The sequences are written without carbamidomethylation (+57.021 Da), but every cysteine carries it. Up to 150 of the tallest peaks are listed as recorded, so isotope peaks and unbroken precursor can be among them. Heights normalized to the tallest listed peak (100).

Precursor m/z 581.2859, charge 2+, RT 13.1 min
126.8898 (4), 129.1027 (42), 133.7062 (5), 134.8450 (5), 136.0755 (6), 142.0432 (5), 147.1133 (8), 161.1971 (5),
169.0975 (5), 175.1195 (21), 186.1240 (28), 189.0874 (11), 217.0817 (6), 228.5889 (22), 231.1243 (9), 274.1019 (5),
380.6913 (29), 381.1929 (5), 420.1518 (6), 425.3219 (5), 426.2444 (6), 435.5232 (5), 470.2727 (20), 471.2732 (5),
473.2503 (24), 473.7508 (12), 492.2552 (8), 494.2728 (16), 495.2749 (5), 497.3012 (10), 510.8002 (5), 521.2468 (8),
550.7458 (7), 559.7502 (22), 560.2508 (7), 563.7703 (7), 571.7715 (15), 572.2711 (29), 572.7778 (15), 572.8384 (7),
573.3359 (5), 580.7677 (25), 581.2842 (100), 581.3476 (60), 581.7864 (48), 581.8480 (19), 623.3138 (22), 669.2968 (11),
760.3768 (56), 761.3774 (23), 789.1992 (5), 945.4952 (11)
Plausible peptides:
- SEGKHEGVYR | confident, 99%
Modifications: none | Elemental formula: C49H76N16O17 | Error: -0.2 ppm | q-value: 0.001 | Taxon: Homo sapiens | Measured neutral mass: 1160.557 Da
Marked peaks: precursor^2 = 581.2842, y6 = 760.3768, precursor^2 isotope = 581.7864, y6^2 = 380.6913, int(GK) = 186.1240, y8^2 = 473.2503, y6 isotope = 761.3774, y5 = 623.3138, y1 = 175.1195, y4 = 494.2728, y8^2 isotope = 473.7508, y8 = 945.4952, a2 = 189.0874, b5-18 = 521.2468, b2 = 217.0817, immonium Y = 136.0755, y6^2 isotope = 381.1929, y4 isotope = 495.2749, b3 = 274.1019

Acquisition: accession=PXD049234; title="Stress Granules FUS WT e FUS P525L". The sample under study is from Homo sapiens. Recorded for this sample: material: stress granule immunoprecipitate; genotype: FUS P525L; treatment: anti-GFP pull-down (GFP-G3BP1); stress: sodium arsenite 0.5 mM. Proteins were digested with trypsin. Recorded with HCD fragmentation (instrument: Orbitrap Exploris 480).